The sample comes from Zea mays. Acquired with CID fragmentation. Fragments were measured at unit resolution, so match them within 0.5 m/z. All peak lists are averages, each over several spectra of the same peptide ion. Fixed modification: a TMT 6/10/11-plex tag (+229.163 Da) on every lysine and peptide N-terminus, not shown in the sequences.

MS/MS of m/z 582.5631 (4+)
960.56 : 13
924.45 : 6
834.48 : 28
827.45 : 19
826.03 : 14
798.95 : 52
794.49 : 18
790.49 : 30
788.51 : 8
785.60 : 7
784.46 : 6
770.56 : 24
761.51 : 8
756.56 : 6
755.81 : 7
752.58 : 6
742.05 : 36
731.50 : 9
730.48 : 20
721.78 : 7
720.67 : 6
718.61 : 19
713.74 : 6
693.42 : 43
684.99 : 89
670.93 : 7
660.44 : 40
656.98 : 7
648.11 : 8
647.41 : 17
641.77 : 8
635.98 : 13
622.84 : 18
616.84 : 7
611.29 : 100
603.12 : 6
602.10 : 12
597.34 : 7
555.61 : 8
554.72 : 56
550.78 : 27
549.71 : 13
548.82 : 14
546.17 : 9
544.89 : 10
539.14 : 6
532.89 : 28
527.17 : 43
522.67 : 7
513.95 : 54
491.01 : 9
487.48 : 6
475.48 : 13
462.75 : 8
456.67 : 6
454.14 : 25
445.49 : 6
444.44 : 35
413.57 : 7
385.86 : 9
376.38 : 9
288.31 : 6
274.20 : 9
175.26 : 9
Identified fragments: 175.26 -> y1; 274.20 -> y2; 444.44 -> y4; 660.44 -> y6; 788.51 -> y8; 491.01 -> b7^2; 554.72 -> b8^2; 611.29 -> b9^2; 684.99 -> b10^2; 742.05 -> b11^2; 770.56 -> b12^2; 798.95 -> b13^2; 827.45 -> y9-H2O; 544.89 -> y11-H2O^2; 761.51 -> b12-H2O^2; 834.48 -> b14^2 or b6-H2O; 445.49 -> y4 isotope
Proposed peptide: GLLHSDQQLFNGGATDGLVR
Assignment confidence: very high
Mods: only the fixed ones
Molecular formula: C98[13C]4H164N29[15N]O32
Calculated monoisotopic mass: 2326.2232 Da
Bond coverage: 11 of 19
Protein: Peroxidase 70 (PER70, A5H452)
Position in protein: 261-280